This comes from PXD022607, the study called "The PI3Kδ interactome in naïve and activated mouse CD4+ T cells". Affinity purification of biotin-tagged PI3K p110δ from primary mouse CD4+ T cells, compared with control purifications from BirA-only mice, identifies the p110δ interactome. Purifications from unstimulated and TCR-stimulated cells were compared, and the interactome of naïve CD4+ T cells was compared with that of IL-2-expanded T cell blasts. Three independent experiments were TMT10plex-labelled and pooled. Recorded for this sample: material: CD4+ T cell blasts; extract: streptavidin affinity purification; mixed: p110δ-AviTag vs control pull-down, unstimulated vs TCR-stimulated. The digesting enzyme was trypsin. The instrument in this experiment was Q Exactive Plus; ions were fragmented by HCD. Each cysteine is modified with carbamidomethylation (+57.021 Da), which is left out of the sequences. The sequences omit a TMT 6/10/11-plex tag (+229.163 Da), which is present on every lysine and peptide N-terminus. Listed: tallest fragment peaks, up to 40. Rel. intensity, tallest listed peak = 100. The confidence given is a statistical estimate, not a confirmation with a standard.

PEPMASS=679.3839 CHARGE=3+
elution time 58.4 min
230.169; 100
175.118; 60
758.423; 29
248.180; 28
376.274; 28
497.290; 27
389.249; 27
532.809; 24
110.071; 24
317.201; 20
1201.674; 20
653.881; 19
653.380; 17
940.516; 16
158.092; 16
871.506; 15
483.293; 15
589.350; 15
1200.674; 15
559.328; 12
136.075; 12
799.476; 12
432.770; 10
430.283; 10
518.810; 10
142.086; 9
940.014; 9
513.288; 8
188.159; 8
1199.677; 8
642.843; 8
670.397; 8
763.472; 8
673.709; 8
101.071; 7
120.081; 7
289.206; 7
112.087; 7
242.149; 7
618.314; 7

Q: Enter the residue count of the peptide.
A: 13 residues long.

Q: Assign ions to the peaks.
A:
y1 +R: 175.118
y3 +TI: 389.249
y5 +ND: 618.314
b3++ +KYN: 432.770
b4++ +E: 497.290
b5++ +A: 532.809
b6++ +L: 589.350
b7++ +Q: 653.380
y1-NH3: 158.092
y9-H2O++: 513.288
b9-NH3++: 758.423
precursor-NH3+++: 673.709
Imm-Q: 101.071
Imm-R-NH3: 112.087
Imm-Y: 136.075
cleaved tag: 230.169
b7++ 13C: 653.881

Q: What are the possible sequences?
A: {"KYNEALQINDTIR": "99%"}

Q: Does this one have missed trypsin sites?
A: missed=1; after K1.

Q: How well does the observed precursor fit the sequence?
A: Taking 679.3895 as the calculated m/z, the error equals -8.3 ppm.